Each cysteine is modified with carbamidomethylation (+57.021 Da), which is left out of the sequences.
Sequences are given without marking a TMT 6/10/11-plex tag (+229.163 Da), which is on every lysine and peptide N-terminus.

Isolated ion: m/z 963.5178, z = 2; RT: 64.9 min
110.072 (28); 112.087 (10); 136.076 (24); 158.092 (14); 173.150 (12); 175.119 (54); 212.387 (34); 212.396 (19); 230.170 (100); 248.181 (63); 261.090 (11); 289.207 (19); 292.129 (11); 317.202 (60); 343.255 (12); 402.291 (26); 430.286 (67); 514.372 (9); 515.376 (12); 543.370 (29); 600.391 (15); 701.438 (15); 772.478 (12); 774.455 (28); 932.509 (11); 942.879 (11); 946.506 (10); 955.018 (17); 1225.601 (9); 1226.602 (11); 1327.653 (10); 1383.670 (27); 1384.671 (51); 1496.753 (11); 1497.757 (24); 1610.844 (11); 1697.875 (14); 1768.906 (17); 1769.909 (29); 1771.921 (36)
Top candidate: SLIGTACVTAYQIGSR
Match confidence: firm, 99%
Mods: only the fixed ones
Chemical formula: C80[13C]4H141N22[15N]O26S
Calculated monoisotopic mass: 1925.0243 Da
Mass error: -1.7 ppm
Protein match: Diaminopimelate decarboxylase (lysA, Q31RM5)
Position in protein: 320-335
Species: Synechococcus elongatus
Neutral mass: 1925.021 Da
Fragment matches:
mz,ion
175.12,y1 +R
1225.60,y11
1383.67,y13 +GT
1496.75,y14 +I
317.20,b1 +S
430.29,b2 +L
543.37,b3 +I
600.39,b4 +G
701.44,b5 +T
772.48,b6 +A
932.51,b7 +C
158.09,y1-NH3
289.21,a1
402.29,a2
515.38,a3
292.13,internal YQ
112.09,Imm-R-NH3
136.08,Imm-Y
230.17,cleaved tag
1226.60,y11 isotope

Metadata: The sample was sourced from Synechococcus elongatus PCC 7942 = FACHB-805. Digestion enzyme: trypsin.